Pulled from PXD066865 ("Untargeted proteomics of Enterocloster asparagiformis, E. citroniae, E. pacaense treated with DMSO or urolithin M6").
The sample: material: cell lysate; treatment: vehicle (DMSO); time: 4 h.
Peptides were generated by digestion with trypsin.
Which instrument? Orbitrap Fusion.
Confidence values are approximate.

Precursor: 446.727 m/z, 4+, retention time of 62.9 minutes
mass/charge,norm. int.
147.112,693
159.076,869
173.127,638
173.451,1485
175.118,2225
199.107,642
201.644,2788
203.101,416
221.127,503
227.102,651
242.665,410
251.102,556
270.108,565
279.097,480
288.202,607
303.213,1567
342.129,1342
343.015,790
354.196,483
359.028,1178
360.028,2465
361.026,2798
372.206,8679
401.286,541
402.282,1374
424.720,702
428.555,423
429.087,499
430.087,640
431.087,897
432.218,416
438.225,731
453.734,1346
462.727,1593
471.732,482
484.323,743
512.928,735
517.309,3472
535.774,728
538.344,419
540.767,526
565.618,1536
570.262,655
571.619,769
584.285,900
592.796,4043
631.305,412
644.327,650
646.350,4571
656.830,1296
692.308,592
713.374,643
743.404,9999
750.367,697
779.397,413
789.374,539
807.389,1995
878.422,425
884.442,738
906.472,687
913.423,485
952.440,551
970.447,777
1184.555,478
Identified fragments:
y1	175.118
y2	303.213
y3	402.282
y3++	201.644
y4	517.309
y5	646.350
y6	743.404
y6++	372.206
y7	906.472
y7++	453.734
y9	1184.555
y10++	656.830
y10+++	438.225
y11++	713.374
y14+++	571.619
b8	878.422
int(GT)	159.076
int(PE-CO)	199.107
int(PE)	227.102
int(DY-CO)	251.102
int(DY)	279.097
int(PED)	342.129
Top candidate: AGTEIKDYYPEDVKR, very high, 99%
Chemical formula: C79H122N20O27
Share of listed intensity explained: 55%
Cleavages seen: 11 of 14
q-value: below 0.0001
Source protein: DNA polymerase I (polA, A0AA41FHH5)